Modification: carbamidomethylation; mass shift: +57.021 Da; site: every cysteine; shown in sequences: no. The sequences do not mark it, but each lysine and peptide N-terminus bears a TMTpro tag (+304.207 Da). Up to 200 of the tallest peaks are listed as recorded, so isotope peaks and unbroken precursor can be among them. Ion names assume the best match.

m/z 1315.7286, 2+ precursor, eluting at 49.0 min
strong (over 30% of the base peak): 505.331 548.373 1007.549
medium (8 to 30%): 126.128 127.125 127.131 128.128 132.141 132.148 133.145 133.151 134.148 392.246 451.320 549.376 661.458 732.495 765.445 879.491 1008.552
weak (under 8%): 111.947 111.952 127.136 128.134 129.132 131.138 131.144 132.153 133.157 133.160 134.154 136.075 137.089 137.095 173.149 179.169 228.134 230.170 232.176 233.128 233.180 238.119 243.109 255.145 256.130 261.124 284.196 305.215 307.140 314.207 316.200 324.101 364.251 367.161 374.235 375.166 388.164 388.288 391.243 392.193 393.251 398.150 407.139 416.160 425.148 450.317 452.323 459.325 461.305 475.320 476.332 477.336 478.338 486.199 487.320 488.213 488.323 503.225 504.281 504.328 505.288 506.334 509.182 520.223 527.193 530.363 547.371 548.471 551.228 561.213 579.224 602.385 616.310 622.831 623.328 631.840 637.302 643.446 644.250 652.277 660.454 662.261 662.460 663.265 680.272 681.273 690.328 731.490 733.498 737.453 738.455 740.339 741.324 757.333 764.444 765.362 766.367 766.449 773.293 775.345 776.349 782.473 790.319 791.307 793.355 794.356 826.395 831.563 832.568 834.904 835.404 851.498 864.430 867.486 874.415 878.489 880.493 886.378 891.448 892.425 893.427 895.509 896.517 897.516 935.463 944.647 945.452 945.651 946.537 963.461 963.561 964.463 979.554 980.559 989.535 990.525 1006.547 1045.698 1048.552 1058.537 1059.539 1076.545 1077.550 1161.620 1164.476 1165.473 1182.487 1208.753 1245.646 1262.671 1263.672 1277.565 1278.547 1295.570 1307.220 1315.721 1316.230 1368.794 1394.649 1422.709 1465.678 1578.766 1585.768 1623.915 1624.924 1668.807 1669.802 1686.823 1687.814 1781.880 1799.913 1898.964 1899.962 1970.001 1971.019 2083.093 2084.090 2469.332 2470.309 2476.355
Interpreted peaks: [(451.320, "y1 +K"), (548.373, "y2 +P"), (661.458, "y3 +L"), (732.495, "y4 +A"), (831.563, "y5 +V"), (944.647, "y6 +L"), (1045.698, "y7 +T"), (1208.753, "y8 +Y"), (1368.794, "y9 +C"), (1623.915, "y12 +PGT"), (392.246, "b1 +S"), (505.331, "b2 +L"), (602.385, "b3 +P"), (765.445, "b4 +Y"), (879.491, "b5 +N"), (1007.549, "b6 +Q"), (1161.620, "b8 +PG"), (1262.671, "b9 +T"), (1422.709, "b10 +C"), (1585.768, "b11 +Y"), (1686.823, "b12 +T"), (1799.913, "b13 +L"), (1898.964, "b14 +V"), (1970.001, "b15 +A"), (2083.093, "b16 +L"), (530.363, "y2-H2O"), (643.446, "y3-H2O"), (867.486, "y13-H2O(2+)"), (487.320, "b2-H2O"), (989.535, "b6-H2O"), (990.525, "b6-NH3"), (1245.646, "b9-NH3"), (1668.807, "b12-H2O"), (1781.880, "b13-H2O"), (364.251, "a1"), (477.336, "a2"), (737.453, "a4"), (851.498, "a5"), (979.554, "a6"), (1307.220, "p-NH3(2+)"), (233.128, "PY-CO internal"), (238.119, "PGT-H2O internal"), (243.109, "NQ internal"), (256.130, "PGT internal"), (261.124, "PY internal"), (284.196, "LVA internal"), (314.207, "TLV internal"), (324.101, "CY internal"), (375.166, "PYN internal"), (407.139, "TCY-H2O internal"), (416.160, "PGTC internal"), (425.148, "TCY internal"), (503.225, "PYNQ internal"), (579.224, "PGTCY internal"), (680.272, "PGTCYT internal"), (136.075, "Y immonium"), (305.215, "cleaved tag"), (126.128, "reporter"), (127.125, "reporter"), (127.131, "reporter"), (127.136, "reporter"), (128.128, "reporter"), (128.134, "reporter"), (129.132, "reporter"), (131.138, "reporter"), (131.144, "reporter"), (132.141, "reporter"), (132.148, "reporter"), (132.153, "reporter"), (133.145, "reporter"), (133.151, "reporter"), (133.157, "reporter"), (134.148, "reporter"), (134.154, "reporter"), (393.251, "b1+i"), (452.323, "y1+i"), (478.338, "a2+i"), (488.323, "b2-H2O+i"), (506.334, "b2+i"), (549.376, "y2+i"), (662.460, "y3+i"), (681.273, "PGTCYT internal+i"), (733.498, "y4+i"), (738.455, "a4+i"), (766.449, "b4+i"), (832.568, "y5+i"), (880.493, "b5+i"), (945.651, "y6+i"), (980.559, "a6+i"), (1008.552, "b6+i"), (1263.672, "b9+i"), (1624.924, "y12+i"), (1669.802, "b12-H2O+i"), (1687.814, "b12+i"), (1899.962, "b14+i"), (1971.019, "b15+i"), (2084.090, "b16+i")]
Candidate: SLPYNQPGTCYTLVALPK
How sure: 99%
Formula: C108[13C]14H194N24[15N]4O33S; Precursor error: -0.3 ppm; Intensity explained: 81%; Observed mass: 2629.443 Da; Order taken from the database: P7-G8

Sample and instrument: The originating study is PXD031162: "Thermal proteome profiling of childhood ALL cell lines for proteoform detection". The sample material stems from Homo sapiens. Sample conditions: material: cells; health: childhood B cell precursor acute lymphoblastic leukemia; extract: soluble protein after heat treatment; fraction: 56. Digestion was done with trypsin. Instrument: Q Exactive HF; fragmentation: HCD.